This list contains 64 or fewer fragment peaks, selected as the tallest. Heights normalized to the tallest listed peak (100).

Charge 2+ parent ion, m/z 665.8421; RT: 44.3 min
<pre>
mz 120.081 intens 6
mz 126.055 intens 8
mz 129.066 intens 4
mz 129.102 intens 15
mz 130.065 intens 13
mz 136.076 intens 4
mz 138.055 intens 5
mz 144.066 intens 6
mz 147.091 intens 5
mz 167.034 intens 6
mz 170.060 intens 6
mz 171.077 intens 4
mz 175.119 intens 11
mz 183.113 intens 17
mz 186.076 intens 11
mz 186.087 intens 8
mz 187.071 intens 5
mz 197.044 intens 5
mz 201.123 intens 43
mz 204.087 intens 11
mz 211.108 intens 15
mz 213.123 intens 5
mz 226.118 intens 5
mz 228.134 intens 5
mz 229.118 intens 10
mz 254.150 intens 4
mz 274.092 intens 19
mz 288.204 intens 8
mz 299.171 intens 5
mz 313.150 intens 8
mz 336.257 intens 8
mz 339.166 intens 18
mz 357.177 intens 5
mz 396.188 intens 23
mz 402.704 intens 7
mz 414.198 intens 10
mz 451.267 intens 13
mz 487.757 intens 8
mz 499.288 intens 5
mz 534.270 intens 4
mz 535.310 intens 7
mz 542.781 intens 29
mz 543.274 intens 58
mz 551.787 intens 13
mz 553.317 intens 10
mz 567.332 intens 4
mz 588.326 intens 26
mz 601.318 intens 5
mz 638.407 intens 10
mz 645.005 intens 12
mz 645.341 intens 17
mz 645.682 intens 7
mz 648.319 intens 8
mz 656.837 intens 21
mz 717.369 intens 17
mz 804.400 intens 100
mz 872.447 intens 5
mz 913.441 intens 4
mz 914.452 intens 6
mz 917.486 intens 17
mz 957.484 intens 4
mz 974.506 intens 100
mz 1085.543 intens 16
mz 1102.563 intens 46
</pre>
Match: EVQGISEHYLR
How sure: 0.99
Mods: none
Explained intensity: 70%
Backbone bonds with an ion: 10 of 10
Source protein: 5'-3' exoribonuclease 1 (XRN1, Q8IZH2)
Organism: Homo sapiens
Assigned peaks: 175.119 = y(1) | 288.204 = y(2) | 451.267 = y(3) | 588.326 = y(4) | 717.369 = y(5) | 804.400 = y(6) | 402.704 = y(6) 2+ | 917.486 = y(7) | 974.506 = y(8) | 487.757 = y(8) 2+ | 1102.563 = y(9) | 551.787 = y(9) 2+ | 601.318 = y(10) 2+ | 229.118 = b(2) | 357.177 = b(3) | 414.198 = b(4) | 957.484 = y(8)-NH3 | 1085.543 = y(9)-NH3 | 542.781 = y(9)-H2O 2+ | 543.274 = y(9)-NH3 2+ | 211.108 = b(2)-H2O | 339.166 = b(3)-H2O | 396.188 = b(4)-H2O | 201.123 = a(2) | 656.837 = precursor-H2O 2+ | 186.087 = internal QG | 228.134 = internal VQ | 299.171 = internal QGI | 136.076 = immonium Y

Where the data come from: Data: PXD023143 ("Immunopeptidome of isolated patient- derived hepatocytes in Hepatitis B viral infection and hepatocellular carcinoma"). Taxon: Homo sapiens. Conditions of this sample: extract: HLA-I bound peptides (immunoprecipitation). The peptides were not produced by a protease digestion step. Instrument: Orbitrap Fusion Lumos; fragmentation: HCD.